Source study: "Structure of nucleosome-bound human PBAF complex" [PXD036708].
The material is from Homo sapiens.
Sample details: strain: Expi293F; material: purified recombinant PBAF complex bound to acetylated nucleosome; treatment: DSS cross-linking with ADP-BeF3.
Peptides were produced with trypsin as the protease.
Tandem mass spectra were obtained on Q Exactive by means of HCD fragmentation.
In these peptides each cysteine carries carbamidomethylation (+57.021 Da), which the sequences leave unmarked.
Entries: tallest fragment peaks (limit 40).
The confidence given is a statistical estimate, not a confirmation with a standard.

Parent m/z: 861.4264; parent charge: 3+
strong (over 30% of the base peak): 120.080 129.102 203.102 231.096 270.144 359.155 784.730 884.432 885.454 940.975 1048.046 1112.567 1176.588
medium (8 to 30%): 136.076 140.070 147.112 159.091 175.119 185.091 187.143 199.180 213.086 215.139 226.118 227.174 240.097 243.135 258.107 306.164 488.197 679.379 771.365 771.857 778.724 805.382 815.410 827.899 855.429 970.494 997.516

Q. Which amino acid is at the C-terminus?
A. Lysine, K.

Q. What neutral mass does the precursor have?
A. In daltons, 2581.257, from (m/z − 1.00728) × 3.

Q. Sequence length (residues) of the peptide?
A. It contains 21 residues.

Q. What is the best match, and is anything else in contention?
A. TEQETLLLLEALEMYKDDWNK [confident]

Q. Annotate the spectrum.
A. y(1) (147.112) | y(6) (805.382) | y(13)^2 (827.899) | y(14)^2 (884.432) | y(15)^2 (940.975) | y(16)^2 (997.516) | y(17)^2 (1048.046) | y(18)^2 (1112.567) | y(19)^2 (1176.588) | y(19)^3 (784.730) | b(2) (231.096) | b(3) (359.155) | b(4) (488.197) | b(7) (815.410) | y(1)-18 (129.102) | b(2)-18 (213.086) | a(2) (203.102) | precursor-18^3 (855.429) | TL-28 internal (187.143) | LL-28 internal (199.180) | TL internal (215.139) | LL internal (227.174) | EQ-18 internal (240.097) | LE internal (243.135) | EQ internal (258.107) | imm(Y) (136.076) | imm(W) (159.091)